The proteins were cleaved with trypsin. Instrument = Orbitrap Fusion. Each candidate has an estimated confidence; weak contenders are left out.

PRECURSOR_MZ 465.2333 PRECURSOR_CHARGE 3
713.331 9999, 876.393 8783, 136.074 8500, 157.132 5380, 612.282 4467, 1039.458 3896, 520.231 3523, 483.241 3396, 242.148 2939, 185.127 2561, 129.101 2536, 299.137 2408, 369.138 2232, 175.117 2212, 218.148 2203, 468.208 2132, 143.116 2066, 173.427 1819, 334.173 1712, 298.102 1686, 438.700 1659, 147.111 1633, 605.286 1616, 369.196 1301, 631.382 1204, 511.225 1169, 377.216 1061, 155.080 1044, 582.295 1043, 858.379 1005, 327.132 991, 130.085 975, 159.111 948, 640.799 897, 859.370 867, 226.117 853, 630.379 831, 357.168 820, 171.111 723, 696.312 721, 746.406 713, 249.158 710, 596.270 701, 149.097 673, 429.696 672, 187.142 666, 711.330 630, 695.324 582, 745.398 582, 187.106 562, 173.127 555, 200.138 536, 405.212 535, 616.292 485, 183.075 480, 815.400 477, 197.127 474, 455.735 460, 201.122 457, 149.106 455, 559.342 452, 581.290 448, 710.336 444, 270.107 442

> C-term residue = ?
Arginine, symbol R.

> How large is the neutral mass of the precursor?
Multiplying (m/z − 1.00728) by 3 gives a neutral mass of 1392.678 Da.

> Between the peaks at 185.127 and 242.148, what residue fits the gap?
The distance between the peaks is 57.021, which fits the residue mass of glycine (G), 57.021.

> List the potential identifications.
LAGLYYTENGHR - 0.99

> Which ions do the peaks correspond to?
136.074	immonium Y
143.116	int. GL-CO
157.132	a2
171.111	int. GL
175.117	y1
185.127	b2
242.148	b3
299.137	int. YY-CO
327.132	int. YY
334.173	int. GLY
357.168	y6(2+)
369.196	y3
405.212	int. AGLY
429.696	y7-H2O(2+)
438.700	y7(2+)
483.241	y4
511.225	y8-H2O(2+)
520.231	y8(2+)
596.270	y10-H2O(2+)
605.286	y10(2+)
612.282	y5
640.799	y11(2+)
695.324	y6-H2O
696.312	y6-NH3
713.331	y6
858.379	y7-H2O
859.370	y7-NH3
876.393	y7
1039.458	y8

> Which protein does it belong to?
S-methylmethionine-dependent homocysteine/selenocysteine methylase (ABID13_004319, A0ABV2G3M3, Enterocloster citroniae), residues 45 to 56; it is shared, with other genes numbering 1.

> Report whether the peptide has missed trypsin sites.
None.

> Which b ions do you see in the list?
b2 and b3.

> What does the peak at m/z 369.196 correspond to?
m/z 369.196 is y3: the last 3 residues (GHR), charge 1+.